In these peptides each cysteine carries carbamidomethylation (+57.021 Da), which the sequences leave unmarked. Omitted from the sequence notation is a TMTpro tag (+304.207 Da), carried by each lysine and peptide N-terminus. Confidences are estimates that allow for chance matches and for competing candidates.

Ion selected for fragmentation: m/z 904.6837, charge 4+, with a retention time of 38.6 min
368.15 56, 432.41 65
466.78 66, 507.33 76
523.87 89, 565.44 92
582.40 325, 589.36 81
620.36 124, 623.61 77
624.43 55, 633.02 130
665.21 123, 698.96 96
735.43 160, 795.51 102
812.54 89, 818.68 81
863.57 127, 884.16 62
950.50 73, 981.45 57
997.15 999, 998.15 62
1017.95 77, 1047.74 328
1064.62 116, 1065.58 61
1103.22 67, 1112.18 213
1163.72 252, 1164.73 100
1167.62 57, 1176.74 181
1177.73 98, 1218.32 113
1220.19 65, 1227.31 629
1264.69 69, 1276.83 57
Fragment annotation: y2 +NK = 565.44, y4 +TE = 795.51, y6 +AD = 981.45, y8 +PV = 1177.73, y8(2+) = 589.36, y13(2+) = 884.16, y15(2+) +PE = 997.15, y15(3+) = 665.21, y16(2+) +T = 1047.74, y16(3+) = 698.96, y17(2+) +E = 1112.18, y18(2+) +E = 1176.74, y19(2+) +T = 1227.31, y19(3+) = 818.68, y20(2+) +V = 1276.83, b2 +SD = 507.33, b3 +L = 620.36, b4 +D = 735.43, b5 +Q = 863.57, b5(2+) = 432.41, b6 +S = 950.50, b7 +N = 1064.62, b8 +V = 1163.72, b8(2+) = 582.40, b9 +T = 1264.69, b19(2+) = 1220.19, y17-H2O(2+) = 1103.22, y18-H2O(2+) = 1167.62, y19-H2O(2+) = 1218.32, y14(3+) or b9(2+) = 633.02, b12(2+) or y19-H2O(3+) = 812.54, b7 13C = 1065.58, b8 13C = 1164.73
Candidate peptides:
1) SDLDQSNVTEETPEGEEHHPVADTENK (99%)
Modified residues: only the fixed ones; Calculated mass: 3614.7106 Da; Explained intensity: 92%; Cleavages seen: 16 of 26; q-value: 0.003; From protein: SERPINE1 mRNA-binding protein 1 (SERBP1, Q8NC51); Taxon: Homo sapiens; Neutral mass: 3614.706 Da; Cleavage: one end was not made by the enzyme; Order taken from the database: S1-D2, P13-E14, G15-H19, P20-V21, A22-D23, T24-E25, N26-K27

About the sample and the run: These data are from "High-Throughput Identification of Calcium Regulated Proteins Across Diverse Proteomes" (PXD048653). The sample was obtained from Homo sapiens. The sample: strain: HEK293T; material: cell lysate, soluble fraction after heating; treatment: thermal gradient 42-62 °C (PISA); fraction: 2. Protease: trypsin. Which instrument and fragmentation? Orbitrap Eclipse and CID. Fragment masses are of low resolution, good to about 0.5 m/z.